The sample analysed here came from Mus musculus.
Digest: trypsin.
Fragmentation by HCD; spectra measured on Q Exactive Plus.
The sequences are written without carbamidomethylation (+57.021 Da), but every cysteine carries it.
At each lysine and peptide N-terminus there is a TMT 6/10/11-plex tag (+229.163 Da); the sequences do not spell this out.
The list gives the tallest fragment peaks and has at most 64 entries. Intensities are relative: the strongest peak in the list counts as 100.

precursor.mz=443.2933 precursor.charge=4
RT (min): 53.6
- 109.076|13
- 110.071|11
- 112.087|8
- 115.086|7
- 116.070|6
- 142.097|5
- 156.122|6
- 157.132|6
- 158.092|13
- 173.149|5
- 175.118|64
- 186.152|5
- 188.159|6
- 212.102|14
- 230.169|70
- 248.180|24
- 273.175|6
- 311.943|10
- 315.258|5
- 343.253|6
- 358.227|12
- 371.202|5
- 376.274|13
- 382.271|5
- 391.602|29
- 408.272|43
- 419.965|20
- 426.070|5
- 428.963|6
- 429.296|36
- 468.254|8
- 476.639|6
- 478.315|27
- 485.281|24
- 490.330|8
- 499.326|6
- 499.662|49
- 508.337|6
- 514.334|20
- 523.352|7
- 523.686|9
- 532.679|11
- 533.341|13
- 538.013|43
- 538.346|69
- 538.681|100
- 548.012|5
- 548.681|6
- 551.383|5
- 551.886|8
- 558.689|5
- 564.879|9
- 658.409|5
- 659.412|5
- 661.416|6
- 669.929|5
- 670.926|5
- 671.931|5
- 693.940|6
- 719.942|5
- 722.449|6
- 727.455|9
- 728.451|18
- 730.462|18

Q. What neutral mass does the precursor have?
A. Neutral mass: 1769.144 Da; formula: (m/z − 1.00728) × 4.

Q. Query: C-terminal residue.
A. Arginine, symbol R.

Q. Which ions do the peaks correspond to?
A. 175.118 (y1 +R), 485.281 (y4 +PNV), 478.315 (y6^2+ +KI), 476.639 (y8^3+ +KD), 343.253 (b1 +L), 408.272 (b3^2+ +KD), 391.602 (b4^3+ +K), 429.296 (b5^3+ +I), 499.662 (b7^3+ +PN), 532.679 (b8^3+ +V), 158.092 (y1-NH3), 371.202 (y3-NH3), 468.254 (y4-NH3), 315.258 (a1), 112.087 (imm. R-NH3), 230.169 (intact tag)

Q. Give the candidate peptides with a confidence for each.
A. {"LKDKIPNVR": "98%"}

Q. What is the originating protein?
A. Non-SMC condensin I complex, subunit G (Ncapg, E9PWG6), residues 151 to 159.

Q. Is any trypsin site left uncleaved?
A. 2, on the C-terminal side of K2 and K4.